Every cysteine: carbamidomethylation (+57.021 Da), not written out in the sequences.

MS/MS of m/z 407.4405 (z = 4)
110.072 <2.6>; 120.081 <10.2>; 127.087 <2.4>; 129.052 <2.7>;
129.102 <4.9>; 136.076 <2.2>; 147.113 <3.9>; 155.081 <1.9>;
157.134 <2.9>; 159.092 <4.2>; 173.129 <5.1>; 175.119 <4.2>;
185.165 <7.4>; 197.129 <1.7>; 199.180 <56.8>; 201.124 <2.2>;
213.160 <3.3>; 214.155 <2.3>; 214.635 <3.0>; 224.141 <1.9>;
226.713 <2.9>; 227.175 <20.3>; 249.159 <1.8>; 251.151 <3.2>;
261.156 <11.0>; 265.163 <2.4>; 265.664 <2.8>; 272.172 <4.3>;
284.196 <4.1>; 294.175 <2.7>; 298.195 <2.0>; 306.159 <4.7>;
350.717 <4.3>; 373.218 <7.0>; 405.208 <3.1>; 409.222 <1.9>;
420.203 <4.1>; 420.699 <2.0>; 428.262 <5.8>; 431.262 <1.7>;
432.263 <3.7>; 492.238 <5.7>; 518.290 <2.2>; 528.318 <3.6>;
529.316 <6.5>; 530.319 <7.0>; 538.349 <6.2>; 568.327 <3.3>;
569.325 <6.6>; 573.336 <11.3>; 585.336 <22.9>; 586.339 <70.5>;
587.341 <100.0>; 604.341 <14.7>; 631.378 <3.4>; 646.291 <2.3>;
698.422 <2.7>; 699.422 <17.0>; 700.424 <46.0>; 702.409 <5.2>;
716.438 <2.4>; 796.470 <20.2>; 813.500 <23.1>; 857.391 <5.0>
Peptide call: IHTGHHSSMFWMR
Estimated probability: 0.60
Other contenders: something unlisted (0.40)
Precursor neutral mass: 1625.733 Da
Fragment assignments: 110.072 [Imm-H], 120.081 [Imm-F], 159.092 [Imm-W], 175.119 [y1], 251.151 [b2], 306.159 [y2], 409.222 [b4], 420.203 [b8-H2O++], 492.238 [y3], 857.391 [b8]

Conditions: The sample material stems from Homo sapiens. Conditions of this sample: material: cell lysate immunoprecipitate; genotype: USP20-Flag overexpression; treatment: anti-Flag (USP20-Flag) pull-down. The protease here was trypsin. Spectrometer: Orbitrap Exploris 480. The software merged each recognised isotope cluster into one peak at charge 1.